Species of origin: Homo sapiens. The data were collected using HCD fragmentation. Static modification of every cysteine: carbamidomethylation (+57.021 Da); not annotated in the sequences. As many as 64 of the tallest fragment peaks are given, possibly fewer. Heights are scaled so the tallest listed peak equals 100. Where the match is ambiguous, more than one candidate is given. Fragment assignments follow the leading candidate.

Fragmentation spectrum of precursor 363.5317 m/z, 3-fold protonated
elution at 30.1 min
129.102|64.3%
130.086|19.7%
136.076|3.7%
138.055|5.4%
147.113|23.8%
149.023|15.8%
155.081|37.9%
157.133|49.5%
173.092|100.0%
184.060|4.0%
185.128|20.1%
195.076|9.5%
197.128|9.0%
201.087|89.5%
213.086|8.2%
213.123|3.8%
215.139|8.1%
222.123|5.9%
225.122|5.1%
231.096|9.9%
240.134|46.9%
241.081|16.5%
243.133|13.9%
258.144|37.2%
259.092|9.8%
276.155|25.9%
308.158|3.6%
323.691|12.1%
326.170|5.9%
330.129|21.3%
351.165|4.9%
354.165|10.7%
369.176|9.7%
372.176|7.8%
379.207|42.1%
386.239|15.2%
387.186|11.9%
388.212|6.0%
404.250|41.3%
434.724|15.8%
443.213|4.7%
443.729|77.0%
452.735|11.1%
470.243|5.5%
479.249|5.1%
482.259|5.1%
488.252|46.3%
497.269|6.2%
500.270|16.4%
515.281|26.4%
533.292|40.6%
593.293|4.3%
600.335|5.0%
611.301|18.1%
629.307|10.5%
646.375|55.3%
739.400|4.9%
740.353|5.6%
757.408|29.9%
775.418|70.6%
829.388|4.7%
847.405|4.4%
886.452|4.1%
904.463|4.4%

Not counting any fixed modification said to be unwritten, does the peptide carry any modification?
None to report.

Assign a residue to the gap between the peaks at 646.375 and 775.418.
The observed gap, 129.043, agrees with the residue mass of glutamate (E), 129.043.

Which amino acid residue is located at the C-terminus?
Lysine [K].

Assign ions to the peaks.
y1: 147.113
y2: 276.155
y3: 404.250
y4: 533.292
y5: 646.375
y5++: 323.691
y6: 775.418
y6++: 388.212
y7: 904.463
y7++: 452.735
y8++: 488.252
b2: 185.128
b4: 443.213
y1-H2O: 129.102
y1-NH3: 130.086
y2-H2O: 258.144
y3-H2O: 386.239
y4-H2O: 515.281
y6-H2O: 757.408
y6-H2O++: 379.207
y7-H2O: 886.452
y7-H2O++: 443.729
y8-H2O++: 479.249
a2: 157.133
internal AE-CO: 173.092
internal AE: 201.087
internal EL-CO: 215.139
internal EL-H2O: 225.122
internal EE-CO: 231.096
internal EE-H2O: 241.081
internal EL: 243.133
internal EE: 259.092
internal AEE: 330.129
internal EEL-H2O: 354.165
internal EKE-H2O: 369.176
internal EEL: 372.176
internal EKE: 387.186
internal ELEK: 500.270

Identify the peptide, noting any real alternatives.
LAEELEKEK (99%)

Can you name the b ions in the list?
b2 and b4.